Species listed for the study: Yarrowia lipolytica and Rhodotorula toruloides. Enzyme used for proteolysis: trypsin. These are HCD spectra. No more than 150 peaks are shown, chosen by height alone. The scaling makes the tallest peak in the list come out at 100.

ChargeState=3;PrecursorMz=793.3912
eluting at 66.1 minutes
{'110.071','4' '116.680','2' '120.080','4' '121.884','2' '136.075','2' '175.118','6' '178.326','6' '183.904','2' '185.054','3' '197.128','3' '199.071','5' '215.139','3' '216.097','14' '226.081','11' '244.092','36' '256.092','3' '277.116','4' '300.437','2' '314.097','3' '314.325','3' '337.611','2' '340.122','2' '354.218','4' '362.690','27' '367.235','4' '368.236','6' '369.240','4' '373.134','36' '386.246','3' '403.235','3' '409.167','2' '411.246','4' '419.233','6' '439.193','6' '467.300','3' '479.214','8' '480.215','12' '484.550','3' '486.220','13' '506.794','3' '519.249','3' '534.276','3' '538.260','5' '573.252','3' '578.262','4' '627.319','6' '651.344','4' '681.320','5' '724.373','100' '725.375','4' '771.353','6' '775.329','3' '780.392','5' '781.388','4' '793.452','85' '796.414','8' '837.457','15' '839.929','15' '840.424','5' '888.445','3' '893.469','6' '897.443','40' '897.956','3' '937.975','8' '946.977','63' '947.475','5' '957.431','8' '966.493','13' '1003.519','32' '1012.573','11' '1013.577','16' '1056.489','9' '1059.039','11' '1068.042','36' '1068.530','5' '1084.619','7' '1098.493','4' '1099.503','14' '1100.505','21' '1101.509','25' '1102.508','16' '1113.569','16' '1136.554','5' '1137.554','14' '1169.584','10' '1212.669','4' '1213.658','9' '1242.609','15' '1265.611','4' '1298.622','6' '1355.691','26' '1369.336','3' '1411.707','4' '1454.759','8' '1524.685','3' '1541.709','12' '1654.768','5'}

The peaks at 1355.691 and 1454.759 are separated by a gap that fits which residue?
The spacing comes out at 99.068. That corresponds to valine (V), residue mass 99.068.

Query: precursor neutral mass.
That works out to 2377.152 Da: (m/z − 1.00728) × 3.

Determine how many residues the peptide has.
20 residues long.

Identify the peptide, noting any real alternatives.
NEEIVN(+0.98)SHVIEFEIPSEHVR
Est. probability: 99%

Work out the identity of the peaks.
* 110.071 = Imm-H
* 120.080 = Imm-F
* 175.118 = y1
* 216.097 = a2
* 226.081 = b2-18
* 244.092 = b2
* 277.116 = int. EF
* 340.122 = int. N(+0.98)SH
* 362.690 = y6^2
* 373.134 = b3
* 411.246 = y3
* 419.233 = y7^2
* 439.193 = int. VN(+0.98)SH
* 486.220 = b4
* 627.319 = y5
* 724.373 = y6
* 725.375 = y6+i
* 771.353 = b13^2
* 796.414 = y13^2
* 837.457 = y7
* 839.929 = y14^2
* 840.424 = y14^2+i
* 888.445 = y15-18^2
* 897.443 = y15^2
* 937.975 = y16-18^2
* 946.977 = y16^2
* 947.475 = y16^2+i
* 966.493 = y8
* 1003.519 = y17^2
* 1059.039 = y18-18^2
* 1068.042 = y18^2
* 1113.569 = y9
* 1136.554 = b10
* 1242.609 = y10
* 1355.691 = y11
* 1454.759 = y12
* 1524.685 = b13-17
* 1541.709 = b13

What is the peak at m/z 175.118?
What appears at m/z 175.118 is y1, namely the last residue (R), charge 1+.

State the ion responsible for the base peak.
The peak at m/z 724.373 is assigned to y6, which represents the last 6 residues (PSEHVR), charge 1+.

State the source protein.
SCP160 protein (Rt10032_c04g2043, A0A511KDK6, Rhodotorula toruloides), residues 733 to 752; it is shared, with other genes numbering 3.

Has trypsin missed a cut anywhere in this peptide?
Count: 0.